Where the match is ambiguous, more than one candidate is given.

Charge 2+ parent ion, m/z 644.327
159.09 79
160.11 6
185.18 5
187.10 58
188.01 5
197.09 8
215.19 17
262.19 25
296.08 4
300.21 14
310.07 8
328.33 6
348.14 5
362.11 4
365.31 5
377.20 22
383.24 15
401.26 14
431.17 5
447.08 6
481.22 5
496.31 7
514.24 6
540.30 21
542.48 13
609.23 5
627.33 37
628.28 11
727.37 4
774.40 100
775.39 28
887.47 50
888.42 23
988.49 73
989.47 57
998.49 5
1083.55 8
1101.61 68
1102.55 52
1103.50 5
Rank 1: SVLTLFSYDDK
Estimated probability: 99%
Mods: none
Monoisotopic mass: 1286.6394 Da
Bond coverage: 8 of 10
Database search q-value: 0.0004
Precursor neutral mass: 1286.639 Da
Peak assignments: 159.09 = a2+, 187.10 = b2+, 262.19 = y2+, 300.21 = b3+, 377.20 = y3+, 383.24 = b4-H2O+, 401.26 = b4+, 496.31 = b5-H2O+, 514.24 = b5+, 540.30 = y4+, 542.48 = y9-H2O++, 609.23 = y5-H2O+, 627.33 = y5+, 628.28 = y5+ M+1, 774.40 = y6+, 775.39 = y6+ M+1, 887.47 = y7+, 888.42 = y7+ M+1, 988.49 = y8+, 989.47 = y8+ M+1, 998.49 = a9+, 1083.55 = y9-H2O+, 1101.61 = y9+, 1102.55 = y9+ M+1

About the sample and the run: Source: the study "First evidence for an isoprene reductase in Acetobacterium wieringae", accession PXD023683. The sample: organism: enrichment culture (Acetobacterium wieringae and Comamonas sp.); material: cells; medium: H2/bicarbonate minimal medium; treatment: no isoprene; time: 10 days. Proteins were digested with trypsin. Instrument and fragmentation method: Orbitrap Fusion Lumos, HCD. Fragments were measured at unit resolution, so match them within 0.5 m/z.